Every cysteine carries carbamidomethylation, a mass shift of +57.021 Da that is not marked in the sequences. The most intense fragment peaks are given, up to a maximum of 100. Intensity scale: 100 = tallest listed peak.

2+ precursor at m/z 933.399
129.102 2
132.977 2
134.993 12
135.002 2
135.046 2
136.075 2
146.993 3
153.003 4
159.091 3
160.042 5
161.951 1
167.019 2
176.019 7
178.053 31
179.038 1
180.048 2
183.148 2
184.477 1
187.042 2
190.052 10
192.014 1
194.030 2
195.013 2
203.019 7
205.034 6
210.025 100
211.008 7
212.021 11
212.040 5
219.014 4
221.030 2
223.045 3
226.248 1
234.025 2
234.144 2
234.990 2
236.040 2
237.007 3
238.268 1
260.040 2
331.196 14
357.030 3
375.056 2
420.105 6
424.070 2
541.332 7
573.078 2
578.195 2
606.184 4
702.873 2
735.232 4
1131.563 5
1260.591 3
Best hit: (+42.01)-M(+15.99)DDWEAEDFQPLPSK (confidence 99%)
PTMs: acetylation on the N-terminus and oxidation on M1 | Calculated mass: 1864.7825 Da | Measured neutral mass: 1864.783 Da | Stretches of unproven order: A6-Q10, P11-L12, S14-K15
Explained peaks: 331.20 is y_3+; 190.05 is b_1+; 541.33 is y_5+; 420.11 is b_3+; 1131.56 is y_10+; 606.18 is b_4+; 735.23 is b_5+; 159.09 is immonium W; 234.14 is y_2+; 578.20 is a_4+; 129.10 is y_1-H2O+

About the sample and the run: Sample species: Arabidopsis thaliana. Run on Q Exactive.